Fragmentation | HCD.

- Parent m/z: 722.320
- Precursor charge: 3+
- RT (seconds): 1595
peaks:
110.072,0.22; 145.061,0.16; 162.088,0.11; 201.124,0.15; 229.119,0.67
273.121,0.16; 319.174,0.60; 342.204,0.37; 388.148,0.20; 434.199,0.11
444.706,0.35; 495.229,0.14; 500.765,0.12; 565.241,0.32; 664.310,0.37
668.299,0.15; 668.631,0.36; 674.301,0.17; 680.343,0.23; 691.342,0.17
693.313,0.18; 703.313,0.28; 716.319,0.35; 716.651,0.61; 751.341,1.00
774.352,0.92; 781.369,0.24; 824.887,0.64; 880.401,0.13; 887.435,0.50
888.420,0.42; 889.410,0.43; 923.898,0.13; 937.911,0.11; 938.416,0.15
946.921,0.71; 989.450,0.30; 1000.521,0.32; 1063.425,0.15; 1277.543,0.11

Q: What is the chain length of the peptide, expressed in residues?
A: A total of 20 residues.

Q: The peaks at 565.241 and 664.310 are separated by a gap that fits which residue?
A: The gap equals 99.069 and corresponds to valine (V), which has a residue mass of 99.068.

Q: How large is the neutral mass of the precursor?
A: Mass (neutral) 2163.938 Da, computed as (m/z − 1.00728) × 3.

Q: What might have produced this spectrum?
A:
1) SGQDESSDKEITHSVMDSGR (99%)

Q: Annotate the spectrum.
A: 319.174 (y3 +SGR), 434.199 (y4 +D), 565.241 (y5 +M), 664.310 (y6 +V), 751.341 (y7 +S), 444.706 (y8++ +H), 989.450 (y9 +T), 495.229 (y9++), 680.343 (y12++ +KEI), 781.369 (y14++ +SD), 824.887 (y15++ +S), 889.410 (y16++ +E), 946.921 (y17++ +D), 674.301 (y18+++ +Q), 693.313 (y19+++ +G), 145.061 (b2 +SG), 273.121 (b3 +Q), 388.148 (b4 +D), 1063.425 (b10), 1277.543 (b12 +IT), 923.898 (b17++), 880.401 (y16-H2O++), 937.911 (y17-H2O++), 938.416 (y17-NH3++), 716.319 (precursor-H2O+++), 716.651 (precursor-NH3+++), 110.072 (imm H)